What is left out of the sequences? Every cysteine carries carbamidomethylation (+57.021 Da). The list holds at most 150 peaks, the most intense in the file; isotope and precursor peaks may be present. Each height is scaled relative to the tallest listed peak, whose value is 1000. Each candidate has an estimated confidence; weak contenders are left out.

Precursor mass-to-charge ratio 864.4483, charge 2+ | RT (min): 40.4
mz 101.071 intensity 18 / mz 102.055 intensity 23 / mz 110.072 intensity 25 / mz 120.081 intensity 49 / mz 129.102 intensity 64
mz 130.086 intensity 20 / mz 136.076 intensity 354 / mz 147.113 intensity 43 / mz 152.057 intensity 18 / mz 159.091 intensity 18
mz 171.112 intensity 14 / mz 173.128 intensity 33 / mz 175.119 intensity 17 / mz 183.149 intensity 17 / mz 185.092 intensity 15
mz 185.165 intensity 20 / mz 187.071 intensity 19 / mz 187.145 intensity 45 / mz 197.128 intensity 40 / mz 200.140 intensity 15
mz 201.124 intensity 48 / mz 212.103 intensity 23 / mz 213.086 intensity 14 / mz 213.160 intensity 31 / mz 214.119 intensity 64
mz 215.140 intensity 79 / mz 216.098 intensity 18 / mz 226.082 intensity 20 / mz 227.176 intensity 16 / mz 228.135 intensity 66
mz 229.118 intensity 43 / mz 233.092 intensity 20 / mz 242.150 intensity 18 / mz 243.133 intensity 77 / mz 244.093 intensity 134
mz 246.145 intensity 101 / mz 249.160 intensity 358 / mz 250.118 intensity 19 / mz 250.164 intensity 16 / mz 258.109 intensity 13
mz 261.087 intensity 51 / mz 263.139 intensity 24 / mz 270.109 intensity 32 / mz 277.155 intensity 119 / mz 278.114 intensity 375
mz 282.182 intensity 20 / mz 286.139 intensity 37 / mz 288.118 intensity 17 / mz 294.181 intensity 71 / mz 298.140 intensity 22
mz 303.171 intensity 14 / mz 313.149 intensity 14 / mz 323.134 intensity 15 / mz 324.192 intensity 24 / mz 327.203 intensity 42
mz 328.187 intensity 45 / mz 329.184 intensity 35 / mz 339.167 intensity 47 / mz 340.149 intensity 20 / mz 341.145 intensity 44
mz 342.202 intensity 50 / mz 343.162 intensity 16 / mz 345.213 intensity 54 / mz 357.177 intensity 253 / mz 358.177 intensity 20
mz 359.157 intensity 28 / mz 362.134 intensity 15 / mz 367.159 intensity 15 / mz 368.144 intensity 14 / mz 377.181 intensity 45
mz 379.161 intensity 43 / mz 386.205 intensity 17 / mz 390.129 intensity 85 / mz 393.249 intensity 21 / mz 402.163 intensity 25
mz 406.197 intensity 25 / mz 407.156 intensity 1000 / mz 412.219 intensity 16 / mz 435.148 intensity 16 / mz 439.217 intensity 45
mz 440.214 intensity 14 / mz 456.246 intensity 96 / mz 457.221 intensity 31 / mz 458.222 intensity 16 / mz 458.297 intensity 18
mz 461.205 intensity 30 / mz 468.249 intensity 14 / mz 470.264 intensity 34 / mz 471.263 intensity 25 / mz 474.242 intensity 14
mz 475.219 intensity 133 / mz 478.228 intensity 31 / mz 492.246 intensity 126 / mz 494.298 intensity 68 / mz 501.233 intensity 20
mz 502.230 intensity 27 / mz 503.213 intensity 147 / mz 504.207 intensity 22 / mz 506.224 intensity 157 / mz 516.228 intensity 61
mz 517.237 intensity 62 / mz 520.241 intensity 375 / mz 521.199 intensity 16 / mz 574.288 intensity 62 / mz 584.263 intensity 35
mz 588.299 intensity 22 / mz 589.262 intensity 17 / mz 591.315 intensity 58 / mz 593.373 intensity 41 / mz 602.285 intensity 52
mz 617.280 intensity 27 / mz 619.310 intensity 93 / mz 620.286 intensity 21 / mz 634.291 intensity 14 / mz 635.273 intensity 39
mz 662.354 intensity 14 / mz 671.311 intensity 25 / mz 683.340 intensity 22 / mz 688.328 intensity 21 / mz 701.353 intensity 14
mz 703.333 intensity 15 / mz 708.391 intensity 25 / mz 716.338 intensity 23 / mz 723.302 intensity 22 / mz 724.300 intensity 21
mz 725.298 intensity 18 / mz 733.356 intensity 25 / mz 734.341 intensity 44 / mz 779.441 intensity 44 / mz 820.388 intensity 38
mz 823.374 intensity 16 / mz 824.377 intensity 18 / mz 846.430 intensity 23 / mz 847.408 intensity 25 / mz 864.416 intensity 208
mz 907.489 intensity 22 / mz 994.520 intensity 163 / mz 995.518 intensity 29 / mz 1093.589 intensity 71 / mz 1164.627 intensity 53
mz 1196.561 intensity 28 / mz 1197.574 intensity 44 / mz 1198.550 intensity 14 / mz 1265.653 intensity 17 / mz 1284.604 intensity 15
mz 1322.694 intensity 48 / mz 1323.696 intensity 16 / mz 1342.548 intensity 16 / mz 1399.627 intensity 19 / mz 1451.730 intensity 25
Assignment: YIEGTAVSQADVTVFK, probability 0.99
Modified residues: none; Calculated mass: 1726.8778 Da; Precursor error: +2.5 ppm; Cleavages seen: 11 of 15; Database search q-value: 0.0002; Protein's organism: Saccharomyces cerevisiae; Measured neutral mass: 1726.882 Da; Residues the ladder does not order: Y1-I2, G4-T5, Q9-A10, D11-V12
Peak identities:
147.113 → y1 +K
294.181 → y2 +F
393.249 → y3 +V
494.298 → y4 +T
708.391 → y6 +DV
907.489 → y8 +QA
994.520 → y9 +S
1093.589 → y10 +V
1164.627 → y11 +A
1322.694 → y13 +GT
1451.730 → y14 +E
277.155 → b2 +YI
406.197 → b3 +E
129.102 → y1-H2O
130.086 → y1-NH3
249.160 → a2
270.109 → EGT-H2O internal
286.139 → ADV internal
288.118 → EGT internal
329.184 → GTAV internal
359.157 → EGTA internal
386.205 → AVSQ internal
402.163 → SQAD internal
101.071 → immonium Q
102.055 → immonium E
120.081 → immonium F
136.076 → immonium Y
250.164 → a2 iso1
995.518 → y9 iso1
1323.696 → y13 iso1

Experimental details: Species of origin: Saccharomyces cerevisiae. Sample details: material: affinity-purified protein complexes from cell lysate; medium: YPD rich medium; time: grown to OD600 1.0; extract: anti-FLAG or IgG bead affinity purification, on-bead trypsin digest. enzyme=trypsin. Instrument: Q Exactive HF (fragmentation by HCD).